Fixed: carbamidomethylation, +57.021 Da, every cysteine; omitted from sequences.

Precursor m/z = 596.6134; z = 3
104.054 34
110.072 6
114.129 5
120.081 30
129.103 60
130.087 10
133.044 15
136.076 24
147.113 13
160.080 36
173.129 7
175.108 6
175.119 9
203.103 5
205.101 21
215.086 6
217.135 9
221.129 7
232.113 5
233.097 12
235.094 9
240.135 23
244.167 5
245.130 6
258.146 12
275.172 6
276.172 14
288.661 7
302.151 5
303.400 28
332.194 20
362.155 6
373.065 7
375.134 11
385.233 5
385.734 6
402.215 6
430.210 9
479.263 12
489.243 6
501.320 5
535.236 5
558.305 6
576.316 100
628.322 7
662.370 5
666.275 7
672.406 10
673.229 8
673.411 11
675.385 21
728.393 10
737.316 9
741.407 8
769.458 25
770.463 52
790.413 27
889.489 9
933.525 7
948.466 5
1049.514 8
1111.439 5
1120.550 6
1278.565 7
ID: MTFKCACVDVPFGGAK, probability 0.90
Mods: only the fixed ones
Error: -1.2 ppm
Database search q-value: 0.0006
Source protein: Glutamate dehydrogenase, mitochondrial (Gdh, P54385)
Neutral mass: 1786.818 Da
Order taken from the database: M1-T2, F3-C5, G14-A15
Fragment annotation:
104.054 34 imm(M)
110.072 6 n/a
114.129 5 n/a
120.081 30 imm(F)
129.103 60 y1-H2O+
130.087 10 y1-NH3+
133.044 15 imm(C(cam))
136.076 24 n/a
147.113 13 y1+
160.080 36 n/a
173.129 7 n/a
175.108 6 n/a
175.119 9 n/a
203.103 5 n/a
205.101 21 a2+
215.086 6 b2-H2O+
217.135 9 PF-CO internal
221.129 7 n/a
232.113 5 n/a
233.097 12 b2+
235.094 9 n/a
240.135 23 y5++
244.167 5 n/a
245.130 6 PF internal
258.146 12 y3-NH3+
275.172 6 y3+
276.172 14 FK internal
288.661 7 y6++
302.151 5 PFG internal
303.400 28 n/a
332.194 20 y4+
362.155 6 b3-H2O+
373.065 7 n/a
375.134 11 CVD internal
385.233 5 n/a
385.734 6 n/a
402.215 6 n/a
430.210 9 PFGGA internal
479.263 12 y5+
489.243 6 n/a
501.320 5 n/a
535.236 5 n/a
558.305 6 n/a
576.316 100 y6+
628.322 7 n/a
662.370 5 n/a
666.275 7 n/a
672.406 10 n/a
673.229 8 n/a
673.411 11 n/a
675.385 21 y7+
728.393 10 n/a
737.316 9 n/a
741.407 8 n/a
769.458 25 n/a
770.463 52 n/a
790.413 27 y8+
889.489 9 y9+
933.525 7 n/a
948.466 5 n/a
1049.514 8 y10+
1111.439 5 n/a
1120.550 6 y11+
1278.565 7 n/a

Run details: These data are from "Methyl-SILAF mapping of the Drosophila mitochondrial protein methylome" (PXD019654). The analysed material came from Drosophila melanogaster. Proteolytic enzyme: trypsin. Fragmentation | HCD.